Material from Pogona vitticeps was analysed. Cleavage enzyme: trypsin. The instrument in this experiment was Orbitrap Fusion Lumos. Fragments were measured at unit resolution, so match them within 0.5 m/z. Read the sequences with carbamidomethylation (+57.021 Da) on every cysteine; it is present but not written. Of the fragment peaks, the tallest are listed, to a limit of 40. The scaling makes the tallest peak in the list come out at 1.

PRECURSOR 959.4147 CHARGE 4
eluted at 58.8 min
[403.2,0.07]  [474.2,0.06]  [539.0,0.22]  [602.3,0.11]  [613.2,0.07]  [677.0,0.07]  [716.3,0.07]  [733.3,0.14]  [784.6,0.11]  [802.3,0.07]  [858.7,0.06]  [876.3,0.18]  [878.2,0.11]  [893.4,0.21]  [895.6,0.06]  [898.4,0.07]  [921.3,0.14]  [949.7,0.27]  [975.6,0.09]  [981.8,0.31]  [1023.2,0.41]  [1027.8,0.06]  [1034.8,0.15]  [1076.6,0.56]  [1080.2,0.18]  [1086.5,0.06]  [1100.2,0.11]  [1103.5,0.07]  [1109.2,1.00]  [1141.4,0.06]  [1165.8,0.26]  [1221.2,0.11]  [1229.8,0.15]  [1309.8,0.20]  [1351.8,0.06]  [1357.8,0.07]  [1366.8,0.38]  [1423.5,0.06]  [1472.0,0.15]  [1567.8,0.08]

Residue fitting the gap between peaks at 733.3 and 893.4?
The spacing of 160.1 matches cysteine (C) with carbamidomethylation, whose residue mass is 160.0.

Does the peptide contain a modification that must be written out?
Modifications to report: none.

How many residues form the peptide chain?
Its length is 31 residues.

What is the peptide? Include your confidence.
{"ACNQQMCPINCQLGDFGSWSECDPCIKKQFR": 0.99}

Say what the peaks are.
{"y18^2+": 1109.2, "y8": 1076.6, "y16^2+": 1023.2, "y22^2+": 1366.8, "y24^3+": 981.8, "y15^2+": 949.7, "y19^2+": 1165.8, "y8^2+": 539.0, "b7": 893.4, "y21^2+": 1309.8, "b7-NH3": 876.3, "y24^2+": 1472.0, "y20^2+": 1229.8, "b6": 733.3, "y12^2+": 784.6, "y18-H2O^2+": 1100.2, "b5": 602.3, "y12": 1567.8, "y22-H2O^2+": 1357.8, "b6-NH3": 716.3, "b9": 1103.5, "y10": 1351.8, "b9-NH3": 1086.5, "y23^2+": 1423.5, "b4": 474.2}

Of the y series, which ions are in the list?
y8, y10, y12, y15, y16, y18, y19, y20, y21, y22, y23 and y24.

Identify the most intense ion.
Peak at m/z 1109.2, assigned y18^2+: the last 18 residues (GDFGSWSECDPCIKKQFR), charge 2+.